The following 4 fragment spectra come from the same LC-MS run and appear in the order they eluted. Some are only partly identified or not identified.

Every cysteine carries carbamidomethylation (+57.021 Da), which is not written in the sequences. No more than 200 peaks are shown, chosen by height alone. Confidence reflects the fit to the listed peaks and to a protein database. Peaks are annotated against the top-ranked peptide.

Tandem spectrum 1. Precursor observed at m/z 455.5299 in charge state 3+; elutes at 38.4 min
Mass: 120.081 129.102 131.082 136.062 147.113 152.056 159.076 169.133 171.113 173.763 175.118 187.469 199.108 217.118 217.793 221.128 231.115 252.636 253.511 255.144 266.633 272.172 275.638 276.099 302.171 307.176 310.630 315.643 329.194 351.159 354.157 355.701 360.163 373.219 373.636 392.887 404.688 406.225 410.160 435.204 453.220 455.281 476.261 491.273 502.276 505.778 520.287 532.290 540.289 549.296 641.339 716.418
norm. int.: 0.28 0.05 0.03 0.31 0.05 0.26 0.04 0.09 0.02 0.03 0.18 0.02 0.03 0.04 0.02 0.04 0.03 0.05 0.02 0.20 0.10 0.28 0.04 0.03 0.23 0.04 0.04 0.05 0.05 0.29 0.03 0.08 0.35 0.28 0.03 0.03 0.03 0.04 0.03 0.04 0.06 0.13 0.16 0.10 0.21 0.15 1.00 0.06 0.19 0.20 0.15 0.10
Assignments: 120.08 [imm F], 131.08 [a2], 159.08 [b2], 171.11 [internal TP-CO], 175.12 [y1], 199.11 [internal TP], 255.14 [y2-NH3], 272.17 [y2], 276.10 [b5-H3PO4²⁺], 373.22 [y3], 502.28 [y4-H2O], 520.29 [y4]
Potential peptides:
#1 ASS(ph)RS(ph)PVFTPR: 90%
#2 AS(ph)SRS(ph)PVFTPR: 10%
Bond coverage: 5 of 10 | Order taken from the database: A1-S2, S3-V7

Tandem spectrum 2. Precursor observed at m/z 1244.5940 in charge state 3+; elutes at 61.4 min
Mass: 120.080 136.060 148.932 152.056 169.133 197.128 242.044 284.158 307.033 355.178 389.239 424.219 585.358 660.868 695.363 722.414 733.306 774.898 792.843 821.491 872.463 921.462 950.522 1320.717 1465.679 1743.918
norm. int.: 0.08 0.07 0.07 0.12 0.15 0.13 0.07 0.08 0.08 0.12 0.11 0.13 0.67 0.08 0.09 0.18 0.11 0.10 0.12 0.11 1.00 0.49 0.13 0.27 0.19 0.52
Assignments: 120.08 [imm F], 169.13 [internal VP-CO], 197.13 [internal VP], 284.16 [internal PVS], 389.24 [y3], 585.36 [y5], 660.87 [y12²⁺], 695.36 [y13-H3PO4²⁺], 722.41 [y6], 821.49 [y7], 872.46 [y17-H3PO4²⁺], 921.46 [y17²⁺], 950.52 [y8], 1320.72 [y12], 1743.92 [y17-H3PO4]
Potential peptides:
#1 GAGFNQNNGAGSENFGLGVVPVSAS(ph)PSSVEVHPVLEK: 50%
#2 GAGFNQNNGAGSENFGLGVVPVS(ph)ASPSSVEVHPVLEK: 10%

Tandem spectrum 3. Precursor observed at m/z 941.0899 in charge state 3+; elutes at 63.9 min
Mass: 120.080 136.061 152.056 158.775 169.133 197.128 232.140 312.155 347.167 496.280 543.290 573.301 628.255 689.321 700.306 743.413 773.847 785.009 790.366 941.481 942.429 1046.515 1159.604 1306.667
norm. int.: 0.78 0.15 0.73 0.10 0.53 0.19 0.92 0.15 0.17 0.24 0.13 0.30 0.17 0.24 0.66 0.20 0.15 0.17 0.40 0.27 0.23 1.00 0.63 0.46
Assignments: 120.08 [imm F], 169.13 [internal PV-CO], 197.13 [internal PV], 232.14 [y2], 312.16 [b3-NH3], 347.17 [y3], 573.30 [b5], 628.26 [internal PVDNSD], 689.32 [y7-H3PO4], 743.41 [b7], 790.37 [y8-H3PO4], 1046.52 [b10], 1159.60 [b11], 1306.67 [b12]
Potential peptides:
#1 KAELMGISTDIFPVDNSDTS(ph)SSVDGR: 35%
#2 KAELMGISTDIFPVDNSDTSS(ph)SVDGR: 30%
#3 KAELMGISTDIFPVDNSDTSSS(ph)VDGR: 25%

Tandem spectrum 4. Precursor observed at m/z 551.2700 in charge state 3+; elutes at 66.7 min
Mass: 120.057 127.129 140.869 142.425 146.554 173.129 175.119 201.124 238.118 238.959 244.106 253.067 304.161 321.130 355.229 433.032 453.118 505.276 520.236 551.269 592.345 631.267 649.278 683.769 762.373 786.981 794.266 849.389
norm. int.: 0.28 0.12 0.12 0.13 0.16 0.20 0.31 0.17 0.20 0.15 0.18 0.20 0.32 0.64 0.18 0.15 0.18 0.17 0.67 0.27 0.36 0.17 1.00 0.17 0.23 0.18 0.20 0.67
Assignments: 173.13 [internal IS-CO], 175.12 [y1], 201.12 [internal IS], 238.12 [b3-H3PO4], 304.16 [y2], 520.24 [y4], 551.27 [precursor³⁺], 592.35 [b6-H3PO4], 631.27 [y5-H2O], 649.28 [y5], 849.39 [y7]
Potential peptides:
#1 S(ph)PAQILISLESEER: 99%
Bond coverage: 5 of 13 | Order taken from the database: S1-I7, S8-L9, S11-E12

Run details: The analysed material came from Homo sapiens. Experimental condition: material: cancer cell line. Protease used: trypsin. Tandem mass spectra were obtained on Q Exactive Plus.